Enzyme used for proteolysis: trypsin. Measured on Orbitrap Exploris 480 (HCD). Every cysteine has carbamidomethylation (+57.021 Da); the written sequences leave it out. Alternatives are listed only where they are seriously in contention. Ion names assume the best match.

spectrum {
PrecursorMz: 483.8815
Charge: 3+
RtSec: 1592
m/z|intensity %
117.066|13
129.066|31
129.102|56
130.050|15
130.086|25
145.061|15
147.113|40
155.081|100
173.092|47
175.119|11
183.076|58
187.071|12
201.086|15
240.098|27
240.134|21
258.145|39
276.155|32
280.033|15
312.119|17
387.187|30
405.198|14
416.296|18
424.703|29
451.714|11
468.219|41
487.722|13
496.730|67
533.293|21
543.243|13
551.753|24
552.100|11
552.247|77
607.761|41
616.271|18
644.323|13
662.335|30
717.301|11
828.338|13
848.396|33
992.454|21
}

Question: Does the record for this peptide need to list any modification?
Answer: No modification to report.

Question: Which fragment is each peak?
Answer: 147.113 (y1), 276.155 (y2), 405.198 (y3), 533.293 (y4), 662.335 (y5), 848.396 (y7), 424.703 (y7^2), 468.219 (y8^2), 992.454 (y9), 496.730 (y9^2), 201.086 (b2), 129.102 (y1-H2O), 130.086 (y1-NH3), 258.145 (y2-H2O), 387.187 (y3-H2O), 644.323 (y5-H2O), 487.722 (y9-H2O^2), 551.753 (y10-H2O^2), 552.247 (y10-NH3^2), 616.271 (y11-H2O^2), 183.076 (b2-H2O), 312.119 (b3-H2O), 173.092 (a2), 117.066 (int. GS-CO), 145.061 (int. GS), 187.071 (int. GE)

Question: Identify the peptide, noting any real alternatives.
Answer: EAEQGSGEEKEEK
Conf.: very strong, 99%

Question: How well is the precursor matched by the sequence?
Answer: Error in ppm: -2.8 (calculated m/z 483.8828).

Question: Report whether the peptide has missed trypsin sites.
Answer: The peptide has 1, after K10.

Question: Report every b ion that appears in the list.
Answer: b2.

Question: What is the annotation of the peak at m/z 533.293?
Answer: The ion y4 accounts for m/z 533.293: the last 4 residues (KEEK), charge 1+.